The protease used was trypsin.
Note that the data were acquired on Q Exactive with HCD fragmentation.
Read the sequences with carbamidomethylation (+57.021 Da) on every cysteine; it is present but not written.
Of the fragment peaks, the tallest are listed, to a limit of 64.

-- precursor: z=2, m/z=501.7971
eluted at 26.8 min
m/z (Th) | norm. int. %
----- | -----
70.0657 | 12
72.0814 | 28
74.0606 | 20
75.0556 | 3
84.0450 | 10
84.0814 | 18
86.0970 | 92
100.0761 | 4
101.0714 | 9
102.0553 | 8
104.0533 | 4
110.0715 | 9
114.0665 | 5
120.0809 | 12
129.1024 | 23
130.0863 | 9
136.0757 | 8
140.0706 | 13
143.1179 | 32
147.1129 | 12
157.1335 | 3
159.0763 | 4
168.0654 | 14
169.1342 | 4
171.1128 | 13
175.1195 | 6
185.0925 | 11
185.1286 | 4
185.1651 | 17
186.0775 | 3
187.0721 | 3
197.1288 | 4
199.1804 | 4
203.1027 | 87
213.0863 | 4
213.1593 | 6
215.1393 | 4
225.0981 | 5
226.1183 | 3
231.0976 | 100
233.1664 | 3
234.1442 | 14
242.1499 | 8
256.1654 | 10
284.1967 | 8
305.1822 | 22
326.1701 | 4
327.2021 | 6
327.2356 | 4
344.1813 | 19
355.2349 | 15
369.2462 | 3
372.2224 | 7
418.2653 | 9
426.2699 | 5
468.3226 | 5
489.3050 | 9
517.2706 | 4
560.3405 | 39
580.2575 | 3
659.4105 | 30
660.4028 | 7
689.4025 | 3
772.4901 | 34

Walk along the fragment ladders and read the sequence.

The 2+ precursor ion, m/z 501.7971, has neutral mass 1001.580 Da.

y series, C-terminal residue first, counted from water plus a proton (19.018):
y1 147.1129: +128.0951 = K
y2 234.1442: +87.0313 = S
y3 305.1822: +71.0380 = A
y4 418.2653: +113.0831 = L/I
y5 489.3050: +71.0397 = A
y6 560.3405: +71.0355 = A
y7 659.4105: +99.0700 = V
y8 772.4901: +113.0796 = L/I
Difference between MH+ and the last y ion: 230.10 = maybe E + T, or M + V; order not shown

Stepping through the b ions from the N-terminus, beginning from a proton (1.007):
b2 231.0976: +230.0903 = maybe E + T, or M + V; order not shown
b3 344.1813: +113.0837 = L/I

These singly charged ions give only part of the sequence: (230.0903 Da)LVAALASK. L is written for L/I.

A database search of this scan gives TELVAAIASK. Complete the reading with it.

The gap of 230.0903 is TE, calculated 230.090.
The peptide's calculated mass is 1001.576 Da.

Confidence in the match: 0.99
Fragment ions: immonium V 72.0814, a1 74.0606, immonium E-18 84.0450, immonium K-17 84.0814, immonium L/I 86.0970, immonium E 102.0553, y1-18 129.1024, y1-17 130.0863, int. VA-28 143.1179, y1 147.1129, int. AI-28 157.1335, int. AS 159.0763, int. VA 171.1128, int. AI 185.1286, int. LV-28 185.1651, a2 203.1027, b2-18 213.0863, int. LV 213.1593, b2 231.0976, y2 234.1442, int. VAA 242.1499, int. AAI 256.1654, int. LVA 284.1967, y3 305.1822, b3-18 326.1701, int. AAIA 327.2021, b3 344.1813, int. LVAA 355.2349, y4 418.2653, y5 489.3050, y6 560.3405, y7 659.4105, y8 772.4901